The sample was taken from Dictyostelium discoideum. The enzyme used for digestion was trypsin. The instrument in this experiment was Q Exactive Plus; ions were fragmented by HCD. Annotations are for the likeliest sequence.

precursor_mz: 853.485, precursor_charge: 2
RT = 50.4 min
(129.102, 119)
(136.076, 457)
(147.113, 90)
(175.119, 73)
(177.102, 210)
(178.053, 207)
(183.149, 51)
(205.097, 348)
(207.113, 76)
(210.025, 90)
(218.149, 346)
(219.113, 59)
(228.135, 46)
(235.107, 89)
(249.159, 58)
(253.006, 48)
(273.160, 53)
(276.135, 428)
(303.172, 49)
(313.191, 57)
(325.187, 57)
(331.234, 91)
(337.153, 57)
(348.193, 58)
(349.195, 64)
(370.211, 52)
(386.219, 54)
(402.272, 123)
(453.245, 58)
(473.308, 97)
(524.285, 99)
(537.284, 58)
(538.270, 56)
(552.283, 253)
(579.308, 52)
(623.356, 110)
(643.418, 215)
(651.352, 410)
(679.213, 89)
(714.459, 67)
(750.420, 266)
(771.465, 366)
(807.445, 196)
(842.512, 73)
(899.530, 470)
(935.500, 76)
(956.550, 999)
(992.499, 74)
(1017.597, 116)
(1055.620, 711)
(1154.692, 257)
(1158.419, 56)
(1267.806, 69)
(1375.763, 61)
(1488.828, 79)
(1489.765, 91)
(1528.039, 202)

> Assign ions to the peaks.
y(12) 956.550
y(13) 1055.620
y(11) 899.530
Imm-Y 136.076
b(3) 276.135
b(6) 651.352
y(9) 771.465
b(2) 205.097
y(2) 218.149
b(7) 750.420
y(14) 1154.692
b(5) 552.283
y(7) 643.418
a(2) 177.102
b(8) 807.445
y(4) 402.272
y(1)-18 129.102
a(6) 623.356
a(5) 524.285
y(5) 473.308
y(3) 331.234
y(1) 147.113
internal-AY 235.107
b(17) 1488.828
b(10) 935.500
internal-AY-28 207.113
y(10) 842.512
y(8) 714.459
internal-FA 219.113
internal-AYL 348.193

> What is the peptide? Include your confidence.
* GFAYLVVGGAGAGLAAIAK, very high

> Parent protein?
Cytochrome b-c1 complex subunit Rieske, mitochondrial (ucr, Q54NW9), residues 50 to 68.

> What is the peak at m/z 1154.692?
The signal at m/z 1154.692 is annotated y(14): the last 14 residues (VVGGAGAGLAAIAK), charge 1+.

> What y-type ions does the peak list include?
y1, y2, y3, y4, y5, y7, y8, y9, y10, y11, y12, y13 and y14.